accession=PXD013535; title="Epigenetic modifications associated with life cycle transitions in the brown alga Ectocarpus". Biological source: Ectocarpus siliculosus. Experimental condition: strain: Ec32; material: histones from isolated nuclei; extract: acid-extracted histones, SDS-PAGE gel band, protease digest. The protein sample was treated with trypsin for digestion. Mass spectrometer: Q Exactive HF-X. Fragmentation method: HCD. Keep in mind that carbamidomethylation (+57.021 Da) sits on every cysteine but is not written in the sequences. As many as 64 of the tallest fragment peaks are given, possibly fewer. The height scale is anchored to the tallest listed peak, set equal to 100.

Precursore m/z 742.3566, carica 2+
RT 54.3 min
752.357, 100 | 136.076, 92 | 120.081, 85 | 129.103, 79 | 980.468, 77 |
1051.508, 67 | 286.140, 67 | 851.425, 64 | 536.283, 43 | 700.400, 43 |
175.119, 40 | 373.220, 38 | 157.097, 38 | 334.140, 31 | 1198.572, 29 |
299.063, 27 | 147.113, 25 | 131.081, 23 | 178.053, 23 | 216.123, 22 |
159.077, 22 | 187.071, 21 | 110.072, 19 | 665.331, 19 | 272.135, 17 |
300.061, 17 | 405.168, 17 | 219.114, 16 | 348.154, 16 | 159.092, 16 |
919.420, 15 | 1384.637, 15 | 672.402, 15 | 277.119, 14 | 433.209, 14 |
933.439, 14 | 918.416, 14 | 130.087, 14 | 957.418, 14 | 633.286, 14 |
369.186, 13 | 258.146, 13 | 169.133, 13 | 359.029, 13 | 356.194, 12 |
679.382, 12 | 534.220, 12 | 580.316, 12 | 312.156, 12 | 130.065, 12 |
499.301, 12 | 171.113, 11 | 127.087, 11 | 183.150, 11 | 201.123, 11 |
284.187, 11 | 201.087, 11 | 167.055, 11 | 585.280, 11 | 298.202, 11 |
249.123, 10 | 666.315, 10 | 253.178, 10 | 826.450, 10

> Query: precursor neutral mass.
Evaluating 2 × (m/z − 1.00728) gives 1482.699 Da.

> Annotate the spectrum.
y1 +R 175.119
y3 +PT 373.220
y4 +Y 536.283
y5 +E 665.331
y6 +S 752.357
y7 +V 851.425
y8 +E 980.468
y9 +A 1051.508
y10 +F 1198.572
y12 +GE 1384.637
b2 +VG 157.097
b3 +E 286.140
b4 +F 433.209
b6 +AE 633.286
y3-NH3 356.194
a2 129.103
a3 258.146
internal-GE-CO 159.077
internal-GE 187.071
internal-AE 201.087
internal-FA 219.114
internal-EF-CO 249.123
internal-EF 277.119
internal-GEF 334.140
internal-EFA 348.154
imm F 120.081
imm Y 136.076

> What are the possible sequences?
VGEFAEVSEYPTR, 99%

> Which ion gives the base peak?
The m/z 752.357 peak is y6, meaning the last 6 residues (SEYPTR), charge 1+.